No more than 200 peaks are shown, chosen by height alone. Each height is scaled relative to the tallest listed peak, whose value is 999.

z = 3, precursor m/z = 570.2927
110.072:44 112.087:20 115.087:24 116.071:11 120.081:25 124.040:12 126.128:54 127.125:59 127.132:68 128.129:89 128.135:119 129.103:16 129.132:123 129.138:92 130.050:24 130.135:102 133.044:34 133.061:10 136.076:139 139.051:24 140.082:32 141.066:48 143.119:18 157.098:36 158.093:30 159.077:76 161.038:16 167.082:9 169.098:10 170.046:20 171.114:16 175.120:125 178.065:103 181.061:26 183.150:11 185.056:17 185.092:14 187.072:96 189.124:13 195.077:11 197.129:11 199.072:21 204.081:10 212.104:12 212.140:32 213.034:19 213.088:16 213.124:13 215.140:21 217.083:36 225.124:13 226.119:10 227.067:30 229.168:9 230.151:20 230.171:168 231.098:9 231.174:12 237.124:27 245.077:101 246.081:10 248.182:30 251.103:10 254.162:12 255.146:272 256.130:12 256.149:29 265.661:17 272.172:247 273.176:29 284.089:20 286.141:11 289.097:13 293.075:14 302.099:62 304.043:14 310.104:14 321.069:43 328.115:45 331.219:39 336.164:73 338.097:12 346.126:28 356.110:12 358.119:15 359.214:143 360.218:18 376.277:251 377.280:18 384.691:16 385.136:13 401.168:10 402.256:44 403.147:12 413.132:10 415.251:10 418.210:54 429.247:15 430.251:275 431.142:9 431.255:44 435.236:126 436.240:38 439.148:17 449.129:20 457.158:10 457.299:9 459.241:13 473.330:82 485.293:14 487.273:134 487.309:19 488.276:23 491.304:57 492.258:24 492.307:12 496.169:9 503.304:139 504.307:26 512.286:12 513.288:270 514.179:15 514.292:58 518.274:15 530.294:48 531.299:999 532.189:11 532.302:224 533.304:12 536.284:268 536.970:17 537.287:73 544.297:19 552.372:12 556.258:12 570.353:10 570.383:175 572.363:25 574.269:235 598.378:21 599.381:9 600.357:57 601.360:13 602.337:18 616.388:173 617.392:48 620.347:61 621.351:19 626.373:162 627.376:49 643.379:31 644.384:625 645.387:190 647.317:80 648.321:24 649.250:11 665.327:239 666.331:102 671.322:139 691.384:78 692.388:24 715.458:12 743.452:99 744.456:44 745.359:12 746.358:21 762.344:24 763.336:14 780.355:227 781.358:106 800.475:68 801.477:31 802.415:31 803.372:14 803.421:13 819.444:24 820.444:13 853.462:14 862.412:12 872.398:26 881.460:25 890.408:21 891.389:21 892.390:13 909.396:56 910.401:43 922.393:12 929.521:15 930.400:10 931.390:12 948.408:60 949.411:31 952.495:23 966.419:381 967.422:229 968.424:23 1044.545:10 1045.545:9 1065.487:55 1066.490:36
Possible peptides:
1. (+229.16)-EATIVGEN(+0.98)ETYPR, 0.99
Formula: C71[13C]4H118N17[15N]O27 | Intensity explained: 73% | Source protein: Protein sel-1 homolog 1 (Sel1l, Q9Z2G6) | Position in protein: 597-609 | Organism: Mus musculus | Measured neutral mass: 1707.856 Da
Explained peaks:
m/z 175.120: y1
m/z 272.172: y2
m/z 435.236: y3
m/z 536.284: y4
m/z 665.327: y5
m/z 780.355: y6
m/z 909.396: y7
m/z 966.419: y8
m/z 1065.487: y9
m/z 359.214: b1
m/z 430.251: b2
m/z 531.299: b3
m/z 644.384: b4
m/z 743.452: b5
m/z 800.475: b6
m/z 929.521: b7
m/z 1044.545: b8
m/z 158.093: y1-17
m/z 254.162: y2-18
m/z 255.146: y2-17
m/z 418.210: y3-17
m/z 518.274: y4-18
m/z 647.317: y5-18
m/z 762.344: y6-18
m/z 891.389: y7-18
m/z 948.408: y8-18
m/z 513.288: b3-18
m/z 626.373: b4-18
m/z 331.219: a1
m/z 402.256: a2
m/z 503.304: a3
m/z 616.388: a4
m/z 715.458: a5
m/z 129.103: int VG-28
m/z 157.098: int VG
m/z 159.077: int GE-28
m/z 187.072: int GE
m/z 197.129: int TI-18
m/z 213.088: int ET-18
m/z 215.140: int TI
m/z 217.083: int EN(+0.98)-28
m/z 227.067: int EN(+0.98)-18
m/z 231.098: int ET
m/z 245.077: int EN(+0.98)
m/z 284.089: int GEN(+0.98)-18
m/z 286.141: int VGE
m/z 302.099: int GEN(+0.98)
m/z 328.115: int N(+0.98)ET-18
m/z 346.126: int N(+0.98)ET
m/z 401.168: int VGEN(+0.98)
m/z 431.142: int GEN(+0.98)E
m/z 112.087: Imm-R-17
m/z 136.076: Imm-Y
m/z 230.171: cleaved tag
m/z 126.128: reporter
m/z 127.125: reporter
m/z 127.132: reporter
m/z 128.129: reporter
m/z 128.135: reporter
m/z 129.132: reporter
m/z 129.138: reporter
m/z 130.135: reporter
m/z 231.174: cleaved tag+i
m/z 246.081: int EN(+0.98)+i
m/z 256.149: y2-17+i
m/z 273.176: y2+i
m/z 360.218: b1+i
m/z 431.255: b2+i
m/z 436.240: y3+i
m/z 504.307: a3+i
m/z 514.292: b3-18+i
m/z 532.302: b3+i
m/z 533.304: b3+2i
m/z 537.287: y4+i
m/z 617.392: a4+i
m/z 627.376: b4-18+i
m/z 645.387: b4+i
m/z 648.321: y5-18+i
m/z 666.331: y5+i
m/z 744.456: b5+i
m/z 763.336: y6-18+i
m/z 781.358: y6+i
m/z 801.477: b6+i
m/z 892.390: y7-18+i
m/z 910.401: y7+i
m/z 949.411: y8-18+i
m/z 967.422: y8+i
m/z 968.424: y8+2i
m/z 1045.545: b8+i
m/z 1066.490: y9+i

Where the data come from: Source species: Mus musculus. Sample conditions: strain: C57BL/6J; material: pancreatic islets.